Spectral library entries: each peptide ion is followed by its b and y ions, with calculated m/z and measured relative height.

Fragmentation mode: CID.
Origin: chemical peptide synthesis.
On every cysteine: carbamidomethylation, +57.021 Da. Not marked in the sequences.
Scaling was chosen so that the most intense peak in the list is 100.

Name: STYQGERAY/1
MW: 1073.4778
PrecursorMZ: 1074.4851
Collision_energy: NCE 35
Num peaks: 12
352.1503 1 b3
409.2194 35 y3
480.2089 4 b4
537.2303 2 b5
538.2620 5 y4
595.2834 10 y5
666.2729 6 b6
723.3420 7 y6
822.3741 100 b7
886.4053 13 y7
893.4112 34 b8
987.4531 5 y8

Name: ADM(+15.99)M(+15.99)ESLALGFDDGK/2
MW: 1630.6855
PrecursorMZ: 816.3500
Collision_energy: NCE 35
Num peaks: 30
319.1612 6 y3
334.1067 2 b3
376.1847 1 y7^2
434.1881 18 y4
468.2453 1 y9^2
481.1421 2 b4
576.2826 1 y11^2
581.2566 13 y5
610.1848 10 b5
638.2780 100 y6
649.8003 1 y12^2
697.2167 4 b6
723.3180 23 y13^2
751.3621 54 y7
780.8315 2 y14^2
810.3008 1 b7
822.3992 20 y8
881.3380 22 b8
935.4833 15 y9
994.4220 47 b9
1022.5153 23 y10
1051.4435 8 b10
1151.5579 8 y11
1198.5118 12 b11
1298.5933 6 y12
1313.5388 3 b12
1428.5658 5 b13
1445.6287 1 y13
1485.5873 1 b14
1560.6556 1 y14

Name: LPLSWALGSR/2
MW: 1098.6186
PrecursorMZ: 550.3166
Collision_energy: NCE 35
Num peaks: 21
175.1190 1 y1
211.1441 11 b2
262.1510 3 y2
319.1725 15 y3
324.2282 6 b3
345.1901 2 y6^2
388.7061 1 y7^2
411.2602 6 b4
432.2565 14 y4
445.2481 3 y8^2
493.7745 100 y9^2
503.2936 24 y5
597.3395 4 b5
668.3766 7 b6
689.3729 25 y6
776.4050 44 y7
781.4607 5 b7
838.4822 1 b8
889.4890 30 y8
925.5142 1 b9
986.5418 5 y9

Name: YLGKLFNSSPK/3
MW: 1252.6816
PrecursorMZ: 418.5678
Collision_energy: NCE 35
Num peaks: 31
147.1128 1 y1
166.1024 1 y3^2
209.6185 1 y4^2
231.6392 1 b4^2
244.1656 1 y2
266.6399 1 y5^2
277.1547 8 b2
288.1812 1 b5^2
331.1976 1 y3
334.1761 1 b3
340.1741 1 y6^2
361.7154 1 b6^2
396.7162 1 y7^2
418.2296 1 y4
418.7369 1 b7^2
460.7636 1 y8^2
462.2529 1 b8^2
462.2711 1 b4
489.2744 100 y9^2
505.7689 1 b9^2
532.2725 1 y5
545.8164 12 y10^2
554.2953 1 b10^2
575.3552 1 b5
679.3409 1 y6
722.4236 1 b6
792.4250 2 y7
836.4665 1 b7
920.5200 1 y8
923.4985 1 b8
1010.5306 1 b9

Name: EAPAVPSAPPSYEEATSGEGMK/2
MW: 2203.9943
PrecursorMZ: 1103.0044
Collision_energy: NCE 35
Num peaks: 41
335.1747 1 y3
369.1768 1 b4
464.2173 1 y4
468.2453 13 b5
521.2388 1 y5
565.2980 1 b6
608.2708 1 y6
644.7717 1 y12^2
652.3301 1 b7
693.2981 1 y13^2
709.3185 1 y7
723.3672 16 b8
741.8245 6 y14^2
777.3430 1 y15^2
780.3557 1 y8
820.4199 1 b9
820.8591 1 y16^2
869.3854 46 y17^2
909.3982 1 y9
917.4727 1 b10
918.9197 8 y18^2
1002.9646 40 y20^2
1038.4408 3 y10
1038.4832 3 y21^2
1167.5681 1 b12
1201.5042 1 y11
1288.5361 1 y12
1296.6107 1 b13
1385.5890 3 y13
1425.6532 1 b14
1482.6417 75 y14
1496.6903 1 b15
1553.6788 4 y15
1597.7380 1 b16
1640.7108 2 y16
1684.7700 1 b17
1737.7635 100 y17
1741.7915 1 b18
1836.8320 2 y18
1870.8341 1 b19
1907.8691 1 y19

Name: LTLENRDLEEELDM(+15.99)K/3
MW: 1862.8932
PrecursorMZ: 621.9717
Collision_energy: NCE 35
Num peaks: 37
215.1390 7 b2
294.1482 6 y2
326.1545 1 y5^2
328.2231 1 b3
364.2085 1 b6^2
390.6758 1 y6^2
409.1751 6 y3
421.7220 1 b7^2
455.1971 1 y7^2
457.2657 2 b4
478.2640 4 b8^2
511.7392 1 y8^2
522.2592 8 y4
542.7853 13 b9^2
569.2526 1 y9^2
571.3086 1 b5
607.3066 6 b10^2
647.3032 2 y10^2
651.3018 7 y5
671.8279 11 b11^2
704.3246 13 y11^2
727.4097 1 b6
728.3699 5 b12^2
768.8459 14 y12^2
780.3444 12 y6
785.8834 7 b13^2
825.3880 100 y13^2
842.4366 2 b7
859.4011 3 b14^2
875.9118 18 y14^2
909.3870 6 y7
955.5208 3 b8
1022.4711 1 y8
1084.5634 4 b9
1137.4980 1 y9
1213.6060 1 b10
1342.6486 1 b11

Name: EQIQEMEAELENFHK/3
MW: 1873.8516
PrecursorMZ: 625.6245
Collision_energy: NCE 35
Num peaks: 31
216.1237 1 y3^2
258.1085 2 b2
273.1452 1 y4^2
284.1717 1 y2
337.6665 1 y5^2
371.1925 2 b3
394.2085 1 y6^2
431.2401 1 y3
458.7298 1 y7^2
494.2484 6 y8^2
499.2511 1 b4
545.2831 1 y4
558.7697 6 y9^2
628.2937 1 b5
674.3256 2 y5
688.8112 70 y11^2
752.8405 100 y12^2
759.3342 1 b6
787.4097 2 y6
809.3825 52 y13^2
864.8803 1 b14^2
873.4118 1 y14^2
888.3768 1 b7
916.4523 1 y7
959.4139 1 b8
987.4894 2 y8
1088.4564 1 b9
1116.5320 1 y9
1201.5405 1 b10
1247.5725 1 y10
1330.5831 1 b11

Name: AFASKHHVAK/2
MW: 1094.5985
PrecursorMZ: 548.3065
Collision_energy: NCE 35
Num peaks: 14
218.1499 23 y2
219.1128 50 b2
377.1819 28 b4
439.2538 46 y8^2
439.7352 71 b8^2
454.2773 85 y4
505.2769 100 b5
591.3362 84 y5
719.4311 9 y6
779.3947 31 b7
806.4631 23 y7
877.5002 82 y8
878.4631 85 b8
949.5002 57 b9

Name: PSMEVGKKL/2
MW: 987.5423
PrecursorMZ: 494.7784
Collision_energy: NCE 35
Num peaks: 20
185.0921 10 b2
223.1603 1 y4^2
260.1969 19 y2
316.1326 4 b3
337.2158 1 y6^2
365.1836 3 b7^2
388.2918 4 y3
402.7360 7 y7^2
429.2311 100 b8^2
445.1751 36 b4
445.3133 36 y4
446.2520 19 y8^2
544.2435 32 b5
544.3817 32 y5
601.2650 3 b6
673.4243 19 y6
729.3600 21 b7
804.4648 23 y7
857.4550 6 b8
891.4968 14 y8